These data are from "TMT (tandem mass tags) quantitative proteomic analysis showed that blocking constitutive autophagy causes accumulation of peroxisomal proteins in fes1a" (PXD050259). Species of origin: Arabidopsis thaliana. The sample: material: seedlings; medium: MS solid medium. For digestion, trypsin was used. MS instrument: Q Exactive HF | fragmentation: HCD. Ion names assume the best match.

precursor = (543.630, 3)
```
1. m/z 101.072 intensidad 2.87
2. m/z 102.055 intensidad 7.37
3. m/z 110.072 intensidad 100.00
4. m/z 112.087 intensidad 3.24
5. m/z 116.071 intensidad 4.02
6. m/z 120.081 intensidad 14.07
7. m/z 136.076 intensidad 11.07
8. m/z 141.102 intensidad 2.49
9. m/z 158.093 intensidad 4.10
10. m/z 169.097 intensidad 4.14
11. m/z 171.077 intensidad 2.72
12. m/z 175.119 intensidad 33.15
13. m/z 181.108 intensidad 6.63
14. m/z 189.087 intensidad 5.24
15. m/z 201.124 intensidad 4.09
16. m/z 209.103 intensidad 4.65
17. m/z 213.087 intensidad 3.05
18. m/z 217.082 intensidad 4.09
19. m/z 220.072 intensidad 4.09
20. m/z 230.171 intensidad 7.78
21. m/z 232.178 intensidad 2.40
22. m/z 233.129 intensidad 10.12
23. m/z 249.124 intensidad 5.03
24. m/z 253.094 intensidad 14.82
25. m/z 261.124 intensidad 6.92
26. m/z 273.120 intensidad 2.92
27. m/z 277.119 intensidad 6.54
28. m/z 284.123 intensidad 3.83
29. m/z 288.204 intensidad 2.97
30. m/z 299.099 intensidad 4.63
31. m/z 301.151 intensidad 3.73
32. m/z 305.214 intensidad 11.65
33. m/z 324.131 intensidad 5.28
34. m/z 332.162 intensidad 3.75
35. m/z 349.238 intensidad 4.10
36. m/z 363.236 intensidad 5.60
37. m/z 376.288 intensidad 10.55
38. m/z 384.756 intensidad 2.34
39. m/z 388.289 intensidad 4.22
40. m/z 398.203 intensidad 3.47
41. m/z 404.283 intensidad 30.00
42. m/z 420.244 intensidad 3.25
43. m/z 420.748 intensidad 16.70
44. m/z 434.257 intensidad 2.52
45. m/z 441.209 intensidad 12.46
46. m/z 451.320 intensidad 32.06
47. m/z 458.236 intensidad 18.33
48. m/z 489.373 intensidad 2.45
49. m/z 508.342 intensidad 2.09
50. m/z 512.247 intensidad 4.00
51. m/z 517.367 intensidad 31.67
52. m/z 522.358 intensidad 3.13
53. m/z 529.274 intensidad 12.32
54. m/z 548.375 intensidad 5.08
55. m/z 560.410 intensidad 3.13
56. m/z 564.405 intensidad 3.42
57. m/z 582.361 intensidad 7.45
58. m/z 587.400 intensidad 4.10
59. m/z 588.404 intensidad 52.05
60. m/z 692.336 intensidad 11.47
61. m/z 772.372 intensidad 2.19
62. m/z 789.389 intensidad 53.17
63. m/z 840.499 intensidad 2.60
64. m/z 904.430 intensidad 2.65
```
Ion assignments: imm(H) at 110.072 | imm(R-NH3) at 112.087 | imm(Y) at 136.076 | internal-AP-CO at 141.102 | y1-NH3 at 158.093 | internal-AP at 169.097 | y1 at 175.119 | internal-AH-CO at 181.108 | internal-AH at 209.103 | internal-DP at 213.087 | internal-PY-CO at 233.129 | internal-HD at 253.094 | internal-PY at 261.124 | y2-NH3 at 273.120 | internal-PAD at 284.123 | intact tag at 305.214 | internal-AHD at 324.131 | internal-PYA at 332.162 | b4++ at 363.236 | a1 at 376.288 | b1 at 404.283 | b5++ at 420.748 | y4-NH3 at 441.209 | y4 at 458.236 | a2 at 489.373 | y5-NH3 at 512.247 | b2 at 517.367 | y5 at 529.274 | a3 at 560.410 | b3 at 588.404 | y6 at 692.336 | y7 at 789.389
Proposed sequence: (tmtpro)-VIAHDPYAPADR, 99%
Calculated mass: 1627.8643 Da; Share of listed intensity explained: 75%; Bond coverage: 9 of 11; Protein match: D-3-phosphoglycerate dehydrogenase 1, chloroplastic (PGDH1, O49485); Precursor neutral mass: 1627.868 Da; Residues whose order the peaks leave open: P9-D11